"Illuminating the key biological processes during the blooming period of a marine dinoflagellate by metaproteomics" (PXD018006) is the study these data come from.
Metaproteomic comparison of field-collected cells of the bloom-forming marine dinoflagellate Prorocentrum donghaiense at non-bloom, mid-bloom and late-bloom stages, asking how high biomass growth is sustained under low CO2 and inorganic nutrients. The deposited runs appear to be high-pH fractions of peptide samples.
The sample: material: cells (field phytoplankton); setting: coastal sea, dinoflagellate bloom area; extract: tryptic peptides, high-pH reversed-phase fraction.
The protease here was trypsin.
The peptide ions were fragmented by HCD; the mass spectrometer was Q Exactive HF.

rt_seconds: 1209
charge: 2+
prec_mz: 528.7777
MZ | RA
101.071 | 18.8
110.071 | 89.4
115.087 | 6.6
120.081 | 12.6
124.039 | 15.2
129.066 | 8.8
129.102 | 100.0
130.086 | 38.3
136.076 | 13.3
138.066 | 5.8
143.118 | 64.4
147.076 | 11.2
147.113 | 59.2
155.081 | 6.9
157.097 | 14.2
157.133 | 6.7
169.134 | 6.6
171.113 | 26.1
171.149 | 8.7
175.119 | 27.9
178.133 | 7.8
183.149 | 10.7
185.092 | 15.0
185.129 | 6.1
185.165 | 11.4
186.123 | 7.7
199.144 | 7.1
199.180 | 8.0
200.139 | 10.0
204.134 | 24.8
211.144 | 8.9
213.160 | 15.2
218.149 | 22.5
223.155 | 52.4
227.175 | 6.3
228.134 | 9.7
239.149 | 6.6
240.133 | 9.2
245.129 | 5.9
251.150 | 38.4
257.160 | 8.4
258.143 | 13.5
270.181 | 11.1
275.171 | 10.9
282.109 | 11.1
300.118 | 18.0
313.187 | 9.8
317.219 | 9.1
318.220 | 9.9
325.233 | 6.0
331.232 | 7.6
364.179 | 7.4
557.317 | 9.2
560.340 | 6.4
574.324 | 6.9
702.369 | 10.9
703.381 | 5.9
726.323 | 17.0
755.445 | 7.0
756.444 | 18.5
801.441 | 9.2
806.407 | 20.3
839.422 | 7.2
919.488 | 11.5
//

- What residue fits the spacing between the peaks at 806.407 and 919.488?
  The observed gap, 113.081, agrees with the residue mass of leucine or isoleucine (L/I), 113.084.

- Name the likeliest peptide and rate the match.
  HLMDTQLAK 99%

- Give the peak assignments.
  101.071: imm. Q, 110.071: imm. H, 129.102: y1-H2O, 130.086: y1-NH3, 147.113: y1, 200.139: y2-H2O, 218.149: y2, 223.155: a2, 251.150: b2, 313.187: internal QLA, 331.232: y3, 364.179: b3-H2O, 560.340: y5, 726.323: b6, 806.407: y7, 919.488: y8

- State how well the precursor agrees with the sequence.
  Theoretical m/z 528.7790; mass error -2.4 ppm.

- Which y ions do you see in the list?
  y1, y2, y3, y5, y7 and y8.